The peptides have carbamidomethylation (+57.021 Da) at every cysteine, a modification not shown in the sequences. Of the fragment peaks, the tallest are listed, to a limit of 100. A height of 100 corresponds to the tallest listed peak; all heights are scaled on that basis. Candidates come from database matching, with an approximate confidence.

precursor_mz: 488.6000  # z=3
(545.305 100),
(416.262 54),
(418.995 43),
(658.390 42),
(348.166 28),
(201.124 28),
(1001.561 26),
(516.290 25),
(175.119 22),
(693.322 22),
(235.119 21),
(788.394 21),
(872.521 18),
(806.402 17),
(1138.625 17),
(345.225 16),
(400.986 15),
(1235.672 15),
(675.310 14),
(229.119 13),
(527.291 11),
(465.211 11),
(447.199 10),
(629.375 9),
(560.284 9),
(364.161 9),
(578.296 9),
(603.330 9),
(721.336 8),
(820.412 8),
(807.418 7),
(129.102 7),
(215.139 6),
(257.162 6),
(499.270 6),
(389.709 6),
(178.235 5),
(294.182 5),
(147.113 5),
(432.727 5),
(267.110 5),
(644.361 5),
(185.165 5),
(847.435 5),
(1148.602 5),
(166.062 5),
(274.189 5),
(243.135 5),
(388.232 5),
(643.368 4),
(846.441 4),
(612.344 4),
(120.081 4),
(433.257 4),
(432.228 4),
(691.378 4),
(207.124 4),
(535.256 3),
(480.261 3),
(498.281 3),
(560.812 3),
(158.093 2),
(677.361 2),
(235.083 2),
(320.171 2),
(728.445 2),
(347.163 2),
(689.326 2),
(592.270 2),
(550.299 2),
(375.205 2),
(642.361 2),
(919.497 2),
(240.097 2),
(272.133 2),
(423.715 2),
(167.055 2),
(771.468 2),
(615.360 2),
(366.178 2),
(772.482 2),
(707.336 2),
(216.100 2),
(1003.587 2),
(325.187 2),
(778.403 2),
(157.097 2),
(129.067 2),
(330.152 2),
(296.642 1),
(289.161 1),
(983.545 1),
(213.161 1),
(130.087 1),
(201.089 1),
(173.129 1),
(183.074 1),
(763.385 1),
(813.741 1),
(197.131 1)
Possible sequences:
  VEPHETIIEAAVR 0.99
Modified residues: none
Elemental formula: C64H106N18O21
Precursor error: +0.1 ppm
Explained intensity: 63%
Measured neutral mass: 1462.778 Da
Stretches of unproven order: V1-E2
Peak assignments:
y1-NH3 158.093
y1 175.119
internal-EA 201.089
a2 201.124
internal-PH-CO 207.124
internal-TI 215.139
b2 229.119
internal-PH 235.119
internal-IE 243.135
y2-NH3 257.162
internal-HE 267.110
y2 274.189
b5²⁺ 296.642
y3 345.225
b6²⁺ 347.163
internal-EPH 364.161
y4 416.262
internal-PHET 465.211
y5-H2O 527.291
y5 545.305
b10²⁺ 560.284
y10-H2O²⁺ 560.812
internal-PHETI 578.296
b5 592.270
y6 658.390
b6-H2O 675.310
internal-PHETII 691.378
b6 693.322
y7 771.468
b7-H2O 788.394
b7 806.402
y8 872.521
b8 919.497
y9-H2O 983.545
y9 1001.561
y10 1138.625
y11 1235.672

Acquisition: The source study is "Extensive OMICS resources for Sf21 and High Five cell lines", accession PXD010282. The study's record names Spodoptera frugiperda and Trichoplusia ni. Conditions of this sample: strain: High Five; material: cells; extract: tryptic peptides, high pH reversed-phase prefractionated; method: MaxQuant Andromeda peak list, HCD FTMS. Proteins were subjected to digestion with trypsin. Where isotope peaks gave a fragment's charge, it was converted to its singly charged m/z.